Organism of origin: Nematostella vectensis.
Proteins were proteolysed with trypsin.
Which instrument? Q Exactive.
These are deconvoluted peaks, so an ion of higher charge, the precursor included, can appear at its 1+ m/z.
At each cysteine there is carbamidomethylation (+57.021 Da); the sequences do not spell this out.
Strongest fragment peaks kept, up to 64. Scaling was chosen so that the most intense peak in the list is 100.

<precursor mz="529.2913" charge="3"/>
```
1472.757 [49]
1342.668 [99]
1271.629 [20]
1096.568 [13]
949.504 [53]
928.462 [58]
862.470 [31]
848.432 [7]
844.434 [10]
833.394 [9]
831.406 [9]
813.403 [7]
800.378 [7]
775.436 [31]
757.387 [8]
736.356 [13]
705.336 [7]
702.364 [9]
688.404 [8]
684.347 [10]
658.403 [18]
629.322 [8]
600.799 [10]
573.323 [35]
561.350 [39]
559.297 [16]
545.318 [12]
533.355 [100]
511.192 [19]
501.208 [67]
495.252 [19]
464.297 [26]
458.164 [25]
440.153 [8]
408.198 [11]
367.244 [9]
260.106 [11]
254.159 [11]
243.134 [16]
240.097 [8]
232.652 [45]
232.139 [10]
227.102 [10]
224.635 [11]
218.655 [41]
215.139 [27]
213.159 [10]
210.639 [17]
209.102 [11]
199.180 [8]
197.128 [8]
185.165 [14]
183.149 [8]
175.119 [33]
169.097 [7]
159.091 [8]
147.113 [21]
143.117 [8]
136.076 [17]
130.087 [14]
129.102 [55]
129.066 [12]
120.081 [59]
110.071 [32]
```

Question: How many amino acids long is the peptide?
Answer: A total of 14 residues.

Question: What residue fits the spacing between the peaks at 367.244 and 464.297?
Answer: Between the peaks lies a gap of 97.053, matching proline (P), for which the residue mass is 97.053.

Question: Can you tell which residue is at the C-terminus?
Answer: Lysine [K].

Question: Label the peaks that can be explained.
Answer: {"y1-H2O": 129.10, "y1-NH3": 130.09, "y1": 147.11, "b3-H2O^2": 175.12, "a2": 183.15, "b4^2": 232.65, "b3": 367.24, "b4": 464.30, "a5": 533.36, "int. PRPPP": 545.32, "b5": 561.35, "y5": 573.32, "b6": 658.40, "y6": 702.36, "y7-H2O": 813.40, "y7": 831.41, "y8": 928.46, "y13": 1472.76}

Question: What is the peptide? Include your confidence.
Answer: LPRPPPPEEPESLK
Reliability: 99%

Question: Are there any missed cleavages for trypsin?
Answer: Count: 0.

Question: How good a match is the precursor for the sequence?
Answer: Expected m/z 529.2910; deviation +0.6 ppm.

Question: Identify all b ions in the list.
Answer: b3, b4, b5 and b6.

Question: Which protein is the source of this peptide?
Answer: Phosphate carrier protein, mitochondrial (NEMVEDRAFT_v1g194342, A7SWV8), residues 332 to 345.